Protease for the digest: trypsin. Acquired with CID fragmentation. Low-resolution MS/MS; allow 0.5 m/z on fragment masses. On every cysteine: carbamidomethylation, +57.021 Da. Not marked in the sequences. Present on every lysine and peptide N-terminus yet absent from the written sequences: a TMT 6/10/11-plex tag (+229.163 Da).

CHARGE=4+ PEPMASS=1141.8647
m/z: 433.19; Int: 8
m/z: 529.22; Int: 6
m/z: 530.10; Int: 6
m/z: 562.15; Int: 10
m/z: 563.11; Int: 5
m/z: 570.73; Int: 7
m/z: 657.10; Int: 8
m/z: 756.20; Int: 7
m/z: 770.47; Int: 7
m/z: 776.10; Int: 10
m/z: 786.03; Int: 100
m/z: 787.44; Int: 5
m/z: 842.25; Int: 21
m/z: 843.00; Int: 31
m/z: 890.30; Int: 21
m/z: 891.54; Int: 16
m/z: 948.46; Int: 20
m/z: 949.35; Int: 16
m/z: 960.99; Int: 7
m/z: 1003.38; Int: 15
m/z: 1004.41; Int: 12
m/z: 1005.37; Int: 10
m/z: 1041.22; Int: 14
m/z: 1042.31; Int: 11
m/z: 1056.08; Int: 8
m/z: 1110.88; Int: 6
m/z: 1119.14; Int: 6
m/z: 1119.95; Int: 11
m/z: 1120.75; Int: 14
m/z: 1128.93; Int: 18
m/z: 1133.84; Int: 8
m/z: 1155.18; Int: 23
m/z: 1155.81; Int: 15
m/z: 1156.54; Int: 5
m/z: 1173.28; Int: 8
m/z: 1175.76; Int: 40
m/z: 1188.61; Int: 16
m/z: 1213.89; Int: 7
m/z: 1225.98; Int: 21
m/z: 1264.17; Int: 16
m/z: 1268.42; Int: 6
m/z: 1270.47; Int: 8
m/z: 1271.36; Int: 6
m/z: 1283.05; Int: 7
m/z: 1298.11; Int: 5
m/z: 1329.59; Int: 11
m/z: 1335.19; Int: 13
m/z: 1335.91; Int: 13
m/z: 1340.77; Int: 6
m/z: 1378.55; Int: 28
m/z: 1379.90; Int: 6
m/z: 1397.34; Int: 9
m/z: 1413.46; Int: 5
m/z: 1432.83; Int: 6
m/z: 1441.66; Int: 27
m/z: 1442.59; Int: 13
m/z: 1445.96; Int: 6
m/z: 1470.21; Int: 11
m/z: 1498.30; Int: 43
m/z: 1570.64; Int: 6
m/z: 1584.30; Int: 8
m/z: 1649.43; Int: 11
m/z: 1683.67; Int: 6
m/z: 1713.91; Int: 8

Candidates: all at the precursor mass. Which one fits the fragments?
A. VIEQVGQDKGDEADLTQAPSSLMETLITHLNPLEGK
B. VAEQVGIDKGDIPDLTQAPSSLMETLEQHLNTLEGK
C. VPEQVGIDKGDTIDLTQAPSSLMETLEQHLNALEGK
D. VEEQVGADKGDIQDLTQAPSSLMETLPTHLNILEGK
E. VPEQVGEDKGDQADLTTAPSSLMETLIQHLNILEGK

Option B, VAEQVGIDKGDIPDLTQAPSSLMETLEQHLNTLEGK. Match counts for b and y ions: 7 for A, 31 for B, 10 for C, 7 for D and 9 for E.

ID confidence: 0.99
Peak labels:
y2 +GK: 433.19
y3 +E: 562.15
y6 +NTL: 890.30
y7 +L: 1003.38
y8(2+) +H: 570.73
y9 +Q: 1268.42
y18(2+): 1128.93
y24(2+): 1441.66
y28(3+): 1175.76
y31(3+) +GID: 1270.47
b3 +VAE: 529.22
b4 +Q: 657.10
b5 +V: 756.20
b8 +GID: 1041.22
b11 +KGD: 1570.64
b11(2+): 786.03
b12 +I: 1683.67
b12(2+): 842.25
b14(2+) +PD: 948.46
b26(2+): 1584.30
b18(2+) or y19-H2O(2+): 1155.18
y22(2+) or b33(3+): 1335.19
b35(3+) or y10: 1397.34
y7 isotope: 1004.41
b8 isotope: 1042.31